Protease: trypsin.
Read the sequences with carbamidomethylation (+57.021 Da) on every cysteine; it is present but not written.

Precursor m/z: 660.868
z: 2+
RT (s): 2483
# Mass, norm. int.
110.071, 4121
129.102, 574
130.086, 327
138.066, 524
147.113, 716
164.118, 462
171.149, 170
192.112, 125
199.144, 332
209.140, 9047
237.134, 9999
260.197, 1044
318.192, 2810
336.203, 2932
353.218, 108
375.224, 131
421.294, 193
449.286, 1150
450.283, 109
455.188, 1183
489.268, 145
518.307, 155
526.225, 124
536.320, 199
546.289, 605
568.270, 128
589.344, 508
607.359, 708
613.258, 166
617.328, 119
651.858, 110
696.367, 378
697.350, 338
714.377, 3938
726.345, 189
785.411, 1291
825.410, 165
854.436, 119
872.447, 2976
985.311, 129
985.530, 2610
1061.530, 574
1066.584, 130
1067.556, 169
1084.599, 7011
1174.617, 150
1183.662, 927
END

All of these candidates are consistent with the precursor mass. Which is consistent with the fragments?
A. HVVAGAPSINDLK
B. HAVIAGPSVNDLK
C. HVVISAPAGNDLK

The answer is C, HVVISAPAGNDLK. Count the b and y ions that match: 11 for A, 7 for B and 19 for C.

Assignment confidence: 0.99
Fragment ions: [(110.071, "Imm-H"), (129.102, "y1-H2O"), (130.086, "y1-NH3"), (147.113, "y1"), (171.149, "internal VV-CO"), (199.144, "internal VV"), (209.140, "a2"), (237.134, "b2"), (260.197, "y2"), (318.192, "b3-H2O"), (336.203, "b3"), (375.224, "y3"), (421.294, "a4"), (449.286, "b4"), (455.188, "internal PAGND"), (489.268, "y4"), (518.307, "b5-H2O"), (536.320, "b5"), (546.289, "y5"), (568.270, "internal PAGNDL"), (589.344, "b6-H2O"), (607.359, "b6"), (617.328, "y6"), (651.858, "parent-H2O 2+"), (696.367, "y7-H2O"), (697.350, "y7-NH3"), (714.377, "y7"), (785.411, "y8"), (854.436, "y9-H2O"), (872.447, "y9"), (985.530, "y10"), (1061.530, "b11"), (1066.584, "y11-H2O"), (1084.599, "y11"), (1174.617, "b12"), (1183.662, "y12")]